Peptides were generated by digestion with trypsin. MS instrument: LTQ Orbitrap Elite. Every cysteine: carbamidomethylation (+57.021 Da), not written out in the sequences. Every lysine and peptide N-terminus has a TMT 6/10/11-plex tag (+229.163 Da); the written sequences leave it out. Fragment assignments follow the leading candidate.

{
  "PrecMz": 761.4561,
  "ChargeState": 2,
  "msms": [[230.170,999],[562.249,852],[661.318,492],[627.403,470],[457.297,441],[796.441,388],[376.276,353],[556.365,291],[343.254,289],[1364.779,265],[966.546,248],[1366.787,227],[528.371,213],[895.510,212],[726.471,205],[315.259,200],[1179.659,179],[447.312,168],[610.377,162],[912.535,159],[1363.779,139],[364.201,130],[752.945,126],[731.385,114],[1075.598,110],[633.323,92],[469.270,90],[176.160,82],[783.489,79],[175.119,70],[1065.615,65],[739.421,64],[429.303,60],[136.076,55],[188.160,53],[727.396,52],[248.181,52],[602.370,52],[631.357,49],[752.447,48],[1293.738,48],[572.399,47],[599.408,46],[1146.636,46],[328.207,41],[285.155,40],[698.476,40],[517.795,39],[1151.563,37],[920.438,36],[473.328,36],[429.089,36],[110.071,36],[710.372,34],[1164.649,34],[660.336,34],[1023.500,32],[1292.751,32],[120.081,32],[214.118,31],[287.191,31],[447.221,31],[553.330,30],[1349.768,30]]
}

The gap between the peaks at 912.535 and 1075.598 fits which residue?
For a gap of 163.063, the match is tyrosine (Y), with residue mass 163.063.

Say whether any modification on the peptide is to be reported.
None.

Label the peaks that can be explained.
136.076 = Y immonium; 214.118 = int NV; 230.170 = tag ion; 285.155 = int NVA; 315.259 = a1; 343.254 = b1; 376.276 = y1; 429.303 = a2; 447.312 = y2; 457.297 = b2; 528.371 = a3; 556.365 = b3; 599.408 = a4; 610.377 = y3; 627.403 = b4; 698.476 = a5; 726.471 = b5; 739.421 = y4; 752.447 = precursor-H2O 2+; 752.945 = precursor-NH3 2+; 783.489 = b6; 796.441 = y5; 895.510 = y6; 912.535 = b7; 966.546 = y7; 1065.615 = y8; 1075.598 = b8; 1146.636 = b9; 1179.659 = y9

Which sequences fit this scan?
LNVAVGEYAK
Confidence: 99%

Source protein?
Isoamyl acetate-hydrolyzing esterase 1 homolog (Iah1, Q711G3), residues 155 to 164.

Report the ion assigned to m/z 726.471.
mz=726.471; ion=b5; description=the first 5 residues (LNVAV), charge 1+

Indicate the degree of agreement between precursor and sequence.
The calculated m/z comes out at 761.4557, for an error of +0.5 ppm.